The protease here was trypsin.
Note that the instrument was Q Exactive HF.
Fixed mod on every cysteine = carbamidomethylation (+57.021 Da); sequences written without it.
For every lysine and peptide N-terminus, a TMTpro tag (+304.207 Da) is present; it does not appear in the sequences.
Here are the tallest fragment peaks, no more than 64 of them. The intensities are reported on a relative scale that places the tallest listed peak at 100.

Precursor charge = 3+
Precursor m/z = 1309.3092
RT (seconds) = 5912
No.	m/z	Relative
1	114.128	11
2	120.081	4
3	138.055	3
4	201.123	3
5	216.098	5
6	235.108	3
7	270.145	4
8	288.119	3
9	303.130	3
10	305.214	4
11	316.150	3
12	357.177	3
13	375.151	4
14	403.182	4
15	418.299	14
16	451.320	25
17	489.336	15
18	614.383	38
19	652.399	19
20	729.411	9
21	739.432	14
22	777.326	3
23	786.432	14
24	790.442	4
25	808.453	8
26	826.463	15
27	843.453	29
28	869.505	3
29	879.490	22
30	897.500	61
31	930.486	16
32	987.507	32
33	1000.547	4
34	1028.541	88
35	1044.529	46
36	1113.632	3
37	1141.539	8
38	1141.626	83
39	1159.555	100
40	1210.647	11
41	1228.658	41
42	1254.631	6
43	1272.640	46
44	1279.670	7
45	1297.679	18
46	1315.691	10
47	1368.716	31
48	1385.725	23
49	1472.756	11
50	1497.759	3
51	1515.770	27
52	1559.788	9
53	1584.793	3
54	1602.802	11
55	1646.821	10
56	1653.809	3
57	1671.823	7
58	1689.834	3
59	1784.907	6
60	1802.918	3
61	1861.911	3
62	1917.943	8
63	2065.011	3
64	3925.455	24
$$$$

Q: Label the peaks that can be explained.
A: 451.320 [y(1) +K]; 614.383 [y(2) +Y]; 729.411 [y(3) +D]; 786.432 [y(4) +G]; 843.453 [y(5) +G]; 930.486 [y(6) +S]; 987.507 [y(7) +G]; 1044.529 [y(8) +G]; 1159.555 [y(9) +N(deam)]; 1272.640 [y(10) +L]; 1385.725 [y(11) +L]; 1472.756 [y(12) +S]; 1559.788 [y(13) +S]; 1646.821 [y(14) +S]; 1861.911 [y(16) +SQ]; 418.299 [b(1) +L]; 489.336 [b(2) +A]; 652.399 [b(3) +Y]; 739.432 [b(4) +S]; 826.463 [b(5) +S]; 897.500 [b(6) +A]; 1028.541 [b(7) +M]; 1141.626 [b(8) +L]; 1228.658 [b(9) +S]; 1315.691 [b(10) +S]; 1515.770 [b(12) +AE]; 1602.802 [b(13) +S]; 1689.834 [b(14) +S]; 1802.918 [b(15) +L]; 1917.943 [b(16) +D]; 2065.011 [b(17) +F]; 1141.539 [y(9)-H2O]; 1254.631 [y(10)-H2O]; 808.453 [b(5)-H2O]; 879.490 [b(6)-H2O]; 1210.647 [b(9)-H2O]; 1297.679 [b(10)-H2O]; 1368.716 [b(11)-H2O]; 1497.759 [b(12)-H2O]; 1584.793 [b(13)-H2O]; 1671.823 [b(14)-H2O]; 1784.907 [b(15)-H2O]; 869.505 [a(6)]; 1000.547 [a(7)]; 1113.632 [a(8)]; 201.123 [int LS]; 216.098 [int SQ]; 235.108 [int AY]; 288.119 [int SAE]; 303.130 [int SQS]; 316.150 [int SLD]; 375.151 [int SSAE]; 403.182 [int SSLD]; 120.081 [immonium F]; 305.214 [whole tag]

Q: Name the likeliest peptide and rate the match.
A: LAYSSAMLSSAESSLDFSQSSSLLN(deam)GGSGGDYK (secure)